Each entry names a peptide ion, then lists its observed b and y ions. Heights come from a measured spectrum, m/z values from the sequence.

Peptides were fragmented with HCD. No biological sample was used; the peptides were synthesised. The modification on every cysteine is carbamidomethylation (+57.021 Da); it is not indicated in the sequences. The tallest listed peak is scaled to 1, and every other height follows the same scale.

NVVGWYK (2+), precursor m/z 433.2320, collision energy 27
[147.113,0.08](y1) [214.119,0.28](b2) [310.176,0.25](y2) [313.187,0.05](b3) [326.676,0.03](y5++) [496.255,0.07](y3) [553.277,0.45](y4) [556.288,0.03](b5) [652.345,1.00](y5) [751.414,0.05](y6)

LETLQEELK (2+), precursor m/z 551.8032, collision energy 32
[147.113,0.17](y1) [243.134,0.57](b2) [260.197,0.13](y2) [344.182,0.11](b3) [380.216,0.03](y6++) [389.239,0.07](y3) [430.740,0.02](y7++) [518.282,0.17](y4) [646.341,0.28](y5) [714.367,0.04](b6)
[759.425,0.21](y6) [843.409,0.04](b7) [860.472,1.00](y7) [989.515,0.21](y8)

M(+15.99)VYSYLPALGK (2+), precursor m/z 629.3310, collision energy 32
[147.113,0.07](y1) [204.134,0.19](y2) [247.111,0.36](b2) [317.218,0.16](y3) [388.255,0.04](y4) [410.174,0.22](b3) [485.308,1.00](y5) [497.206,0.03](b4) [598.392,0.20](y6) [761.456,0.14](y7)
[773.354,0.02](b6) [848.488,0.34](y8) [1011.551,0.43](y9) [1110.619,0.03](y10)

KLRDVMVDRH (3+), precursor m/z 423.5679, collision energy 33
[156.077,1.00](y1) [156.593,0.02](y2++) [199.647,0.01](b3++) [214.106,0.01](y3++) [242.186,0.01](b2) [257.161,0.12](b4++) [263.640,0.07](y4++) [306.695,0.07](b5++) [312.178,0.18](y2) [329.160,0.05](y5++)
[372.215,0.38](b6++) [378.695,0.01](y6++) [398.287,0.01](b3) [427.205,0.39](y3) [479.263,0.05](b8++) [513.314,0.11](b4) [514.259,0.10](y8++) [526.273,0.51](y4) [557.313,0.04](b9++) [570.801,0.60](y9++)
[612.383,0.06](b5) [657.314,0.17](y5) [743.423,0.05](b6) [756.382,0.05](y6) [871.409,0.02](y7) [957.519,0.02](b8)

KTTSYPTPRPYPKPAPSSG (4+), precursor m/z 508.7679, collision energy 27
[163.071,1.00](y2) [230.150,0.06](b2) [250.103,0.03](y3) [291.150,0.02](b5++) [331.198,0.03](b3) [339.676,0.06](b6++) [347.156,0.13](y4) [390.200,0.08](b7++) [418.230,0.39](b4) [452.242,0.01](y13+++)
[484.593,0.40](y14+++) [506.609,0.03](b13+++) [515.246,0.07](y6) [516.777,0.08](b9++) [538.959,0.06](b14+++) [562.638,0.71](b15+++) [581.293,0.50](b5) [594.989,0.08](b16+++) [624.000,0.86](b17+++) [627.336,0.79](y12++)
[643.341,0.04](y7) [646.835,0.22](b11++) [653.011,0.31](b18+++) [677.859,0.15](y13++) [695.362,0.03](b12++) [726.386,0.74](y14++) [740.394,0.03](y8) [759.409,0.07](b13++) [779.393,0.03](b7) [807.917,0.03](y15++)
[807.936,0.03](b14++) [843.454,0.07](b15++) [851.433,0.10](y16++)

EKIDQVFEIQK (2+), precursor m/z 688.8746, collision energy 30
[147.113,0.29](y1) [258.145,0.54](b2) [275.171,0.36](y2) [371.229,0.55](b3) [388.255,0.33](y3) [486.256,0.17](b4) [495.251,0.05](b8++) [517.298,0.26](y4) [614.314,0.05](b5) [624.353,0.30](y10++)
[664.366,0.68](y5) [713.383,0.11](b6) [763.435,0.36](y6) [860.451,0.08](b7) [891.493,0.32](y7) [989.494,0.25](b8) [1006.520,1.00](y8) [1102.578,0.19](b9) [1119.604,0.92](y9) [1230.636,0.07](b10)

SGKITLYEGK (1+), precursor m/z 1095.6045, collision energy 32
[204.134,0.07](y2) [273.156,0.07](b3) [333.177,0.07](y3) [386.240,0.21](b4) [487.287,0.31](b5) [496.240,0.51](y4) [600.372,0.83](b6) [609.324,0.51](y5) [710.372,0.66](y6) [763.435,0.72](b7)
[823.456,0.19](y7) [892.477,1.00](b8) [949.499,0.31](b9) [951.551,0.08](y8)

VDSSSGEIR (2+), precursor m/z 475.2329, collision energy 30
[175.119,0.07](y1) [215.103,0.45](b2) [281.153,0.01](y5++) [288.203,0.07](y2) [302.135,0.07](b3) [368.185,0.01](y7++) [417.246,0.02](y3) [474.267,0.19](y4) [561.299,0.39](y5) [648.331,0.28](y6)
[735.363,1.00](y7) [850.390,0.62](y8)

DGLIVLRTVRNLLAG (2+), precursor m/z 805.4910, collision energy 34
[147.076,0.04](y2) [173.056,0.02](b2) [286.140,0.29](b3) [399.224,0.15](b4) [498.292,0.04](b5) [500.307,0.04](y9++) [562.351,0.05](b10++) [606.383,0.03](y11++) [619.372,0.03](b11++) [643.389,0.02](y6)
[675.914,0.04](b12++) [719.467,0.02](y13++) [732.456,0.04](b13++) [742.457,0.02](y7) [747.978,1.00](y14++) [767.477,0.03](b7) [767.975,0.06](b14++) [843.505,0.06](y8) [868.525,0.03](b8) [967.594,0.02](b9)

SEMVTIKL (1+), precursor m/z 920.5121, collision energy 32
[217.082,0.65](b2) [260.197,0.71](y2) [348.122,1.00](b3) [373.281,0.22](y3) [447.191,0.42](b4) [474.329,0.31](y4) [548.238,0.57](b5) [573.397,0.09](y5) [661.323,0.07](b6) [704.438,0.06](y6)
[789.417,0.03](b7)